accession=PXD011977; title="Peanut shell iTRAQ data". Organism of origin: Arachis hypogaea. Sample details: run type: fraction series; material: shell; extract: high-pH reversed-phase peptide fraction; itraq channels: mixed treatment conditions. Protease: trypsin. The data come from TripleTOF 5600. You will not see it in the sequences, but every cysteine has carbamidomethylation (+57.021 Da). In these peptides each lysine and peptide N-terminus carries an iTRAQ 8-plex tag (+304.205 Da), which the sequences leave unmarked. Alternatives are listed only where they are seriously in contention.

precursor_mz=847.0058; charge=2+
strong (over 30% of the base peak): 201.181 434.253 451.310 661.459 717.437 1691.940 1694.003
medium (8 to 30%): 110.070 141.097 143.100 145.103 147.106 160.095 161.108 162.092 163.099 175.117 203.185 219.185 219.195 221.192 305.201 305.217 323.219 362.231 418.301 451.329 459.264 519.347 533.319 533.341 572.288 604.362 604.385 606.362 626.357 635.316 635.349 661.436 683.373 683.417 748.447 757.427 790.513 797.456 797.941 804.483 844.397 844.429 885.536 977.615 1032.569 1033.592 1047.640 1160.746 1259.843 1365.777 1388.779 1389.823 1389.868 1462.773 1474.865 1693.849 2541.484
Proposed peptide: EVAISVEPLK
P(correct): 99%
Close rivals: nothing close
Calculated mass: 1692.0283 Da; Mass error: -18.4 ppm; Backbone bonds with an ion: 8 of 9; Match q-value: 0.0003; Order taken from the database: P8-L9
Ions assigned: b1 at 434.253, y1 at 451.310, b2 at 533.319, b3 at 604.362, y3 at 661.459, b4 at 717.437, y4 at 790.513, b5 at 804.483, b6-H2O at 885.536, b7 at 1032.569